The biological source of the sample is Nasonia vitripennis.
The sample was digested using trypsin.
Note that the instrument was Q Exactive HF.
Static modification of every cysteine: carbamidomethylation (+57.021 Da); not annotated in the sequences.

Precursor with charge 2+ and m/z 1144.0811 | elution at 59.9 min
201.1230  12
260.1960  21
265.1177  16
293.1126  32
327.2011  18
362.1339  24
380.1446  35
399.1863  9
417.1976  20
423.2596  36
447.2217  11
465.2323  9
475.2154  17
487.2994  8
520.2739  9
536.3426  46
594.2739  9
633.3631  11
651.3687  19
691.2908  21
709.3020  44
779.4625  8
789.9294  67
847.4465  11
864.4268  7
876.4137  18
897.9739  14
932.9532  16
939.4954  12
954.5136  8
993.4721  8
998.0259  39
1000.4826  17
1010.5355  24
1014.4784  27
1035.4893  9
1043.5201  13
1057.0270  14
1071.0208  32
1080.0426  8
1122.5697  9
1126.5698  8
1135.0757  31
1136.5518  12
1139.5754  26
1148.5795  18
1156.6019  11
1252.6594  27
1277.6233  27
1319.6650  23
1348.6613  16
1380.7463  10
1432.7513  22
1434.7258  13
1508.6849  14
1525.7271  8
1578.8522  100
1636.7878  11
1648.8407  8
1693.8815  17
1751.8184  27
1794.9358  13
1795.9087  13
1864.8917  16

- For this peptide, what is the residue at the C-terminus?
  Lysine (K)

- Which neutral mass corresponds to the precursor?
  2286.148 Da = 2 × (m/z − 1.00728).

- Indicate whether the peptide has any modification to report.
  Modifications to report: none.

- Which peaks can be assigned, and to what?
  y2 260.20
y3 423.26
y4 536.34
y5 651.37
y6 779.46
y7 939.50
y8 1010.54
y9 1139.58
y10 1252.66
y11 1380.75
y13 1578.85
y13++ 789.93
y14 1693.88
y14++ 847.45
y15 1794.94
y15++ 897.97
y16++ 954.51
y17++ 998.03
b2 293.11
b3 380.14
b5 594.27
b6 709.30
b9 1035.49
b10 1148.58
b11 1277.62
b12 1348.66
b13 1508.68
b14 1636.79
b15 1751.82
b15++ 876.41
b16 1864.89
b16++ 932.95
b17++ 1014.48
b18++ 1071.02
y5-H2O 633.36
b3-H2O 362.13
b4-H2O 475.22
b6-H2O 691.29
a2 265.12
p-H2O++ 1135.08
int SL 201.12
int PTK 327.20
int SLTD 417.20
int KDLY 520.27

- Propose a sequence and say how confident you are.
  YESLTDPTKLEACKDLYIK (confidence 99%)

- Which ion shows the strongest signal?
  What appears at m/z 1578.8522 is y13, namely the last 13 residues (PTKLEACKDLYIK), charge 1+.